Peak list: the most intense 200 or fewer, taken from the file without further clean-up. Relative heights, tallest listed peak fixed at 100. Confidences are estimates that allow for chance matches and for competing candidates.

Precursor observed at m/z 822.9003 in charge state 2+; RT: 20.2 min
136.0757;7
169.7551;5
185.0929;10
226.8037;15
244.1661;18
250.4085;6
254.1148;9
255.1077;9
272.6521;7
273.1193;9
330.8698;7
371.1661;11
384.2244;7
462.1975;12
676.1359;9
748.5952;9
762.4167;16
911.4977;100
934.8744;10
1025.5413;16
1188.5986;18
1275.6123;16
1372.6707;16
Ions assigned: 136.0757 (Y immonium), 185.0929 (internal SP), 244.1661 (y2+), 255.1077 (b3-H2O+), 273.1193 (b3+), 384.2244 (y4-H2O+), 462.1975 (internal PSYN), 911.4977 (y9+), 1025.5413 (y10+), 1188.5986 (y11+), 1275.6123 (y12+), 1372.6707 (y13+)
Ranked matches:
1. ANSPSYNPNNLAGTPK: very likely
Monoisotopic mass: 1643.7903 Da; Mass error: -2.6 ppm; Cleavages seen: 6 of 15; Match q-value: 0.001; Precursor neutral mass: 1643.786 Da; Cleavage: one end was not made by the enzyme; Order taken from the database: A1-S3, P8-T14, P15-K16

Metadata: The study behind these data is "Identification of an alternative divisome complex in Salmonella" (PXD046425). The sample material stems from Salmonella enterica subsp. enterica serovar Typhimurium str. SL1344. Sample details: strain: SL1344; material: membrane protein pull-down; genotype: deletion of PBP3SAL; medium: LB pH 4.6; time: mid-exponential phase; extract: NP-40 solubilised membrane proteins. The peptides result from digestion with trypsin. What were the spectra measured on? Orbitrap Exploris 240.